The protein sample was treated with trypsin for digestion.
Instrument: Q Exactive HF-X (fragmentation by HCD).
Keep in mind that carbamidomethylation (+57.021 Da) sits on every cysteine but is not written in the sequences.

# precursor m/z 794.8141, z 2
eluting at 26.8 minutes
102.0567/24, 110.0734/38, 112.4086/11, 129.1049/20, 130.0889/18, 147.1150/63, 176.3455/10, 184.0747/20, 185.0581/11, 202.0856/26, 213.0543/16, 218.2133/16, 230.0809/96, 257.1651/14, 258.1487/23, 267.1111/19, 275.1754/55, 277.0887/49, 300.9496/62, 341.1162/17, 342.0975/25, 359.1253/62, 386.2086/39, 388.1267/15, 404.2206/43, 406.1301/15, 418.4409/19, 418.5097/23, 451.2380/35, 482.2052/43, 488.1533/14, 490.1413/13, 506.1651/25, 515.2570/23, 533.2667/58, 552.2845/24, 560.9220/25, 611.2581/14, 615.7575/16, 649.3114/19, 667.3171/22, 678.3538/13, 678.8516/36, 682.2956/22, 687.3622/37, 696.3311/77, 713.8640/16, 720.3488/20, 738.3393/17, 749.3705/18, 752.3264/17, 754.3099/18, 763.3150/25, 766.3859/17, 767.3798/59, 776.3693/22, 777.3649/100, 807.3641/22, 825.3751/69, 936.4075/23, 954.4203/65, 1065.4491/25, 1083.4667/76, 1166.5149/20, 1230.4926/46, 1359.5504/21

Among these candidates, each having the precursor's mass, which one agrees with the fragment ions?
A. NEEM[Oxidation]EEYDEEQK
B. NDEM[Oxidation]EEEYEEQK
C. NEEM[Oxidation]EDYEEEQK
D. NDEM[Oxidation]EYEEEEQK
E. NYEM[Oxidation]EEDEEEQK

Pick B, NDEM[Oxidation]EEEYEEQK.

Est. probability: 0.99
Peak identities: 102.06 = Imm-E, 129.10 = y1-H2O, 130.09 = y1-NH3, 147.12 = y1, 202.09 = a2, 213.05 = b2-NH3, 230.08 = b2, 257.17 = y2-H2O, 258.15 = y2-NH3, 275.18 = y2, 277.09 = EM[Oxidation] internal, 341.12 = b3-H2O, 342.10 = b3-NH3, 359.13 = b3, 386.21 = y3-H2O, 404.22 = y3, 488.15 = b4-H2O, 506.17 = b4, 515.26 = y4-H2O, 533.27 = y4, 615.76 = y9^2, 696.33 = y5, 807.36 = y6-H2O, 825.38 = y6, 936.41 = y7-H2O, 954.42 = y7, 1065.45 = y8-H2O, 1083.47 = y8, 1230.49 = y9, 1359.55 = y10